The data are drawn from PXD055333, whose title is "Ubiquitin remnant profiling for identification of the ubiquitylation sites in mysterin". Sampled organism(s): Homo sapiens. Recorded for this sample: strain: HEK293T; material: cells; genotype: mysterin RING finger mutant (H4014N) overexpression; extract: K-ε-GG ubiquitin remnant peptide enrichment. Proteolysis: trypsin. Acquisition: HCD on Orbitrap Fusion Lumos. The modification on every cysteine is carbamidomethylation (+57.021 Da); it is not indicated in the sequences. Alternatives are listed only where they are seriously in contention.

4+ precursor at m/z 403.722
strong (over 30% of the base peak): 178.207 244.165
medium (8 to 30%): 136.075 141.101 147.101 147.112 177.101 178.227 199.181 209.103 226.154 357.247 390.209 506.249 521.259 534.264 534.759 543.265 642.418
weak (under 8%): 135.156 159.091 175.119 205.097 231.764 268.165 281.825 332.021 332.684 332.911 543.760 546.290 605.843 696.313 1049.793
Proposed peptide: FGK[+114.0429]EWAHATIIPK (99%)
Monoisotopic mass: 1610.8569 Da | Bonds covered: 5 of 12 | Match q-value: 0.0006
Peak labels: {"y1": 147.112, "imm(W)": 159.091, "a2": 177.101, "b2": 205.097, "y2-18": 226.154, "y2": 244.165, "y3": 357.247, "y6": 642.418}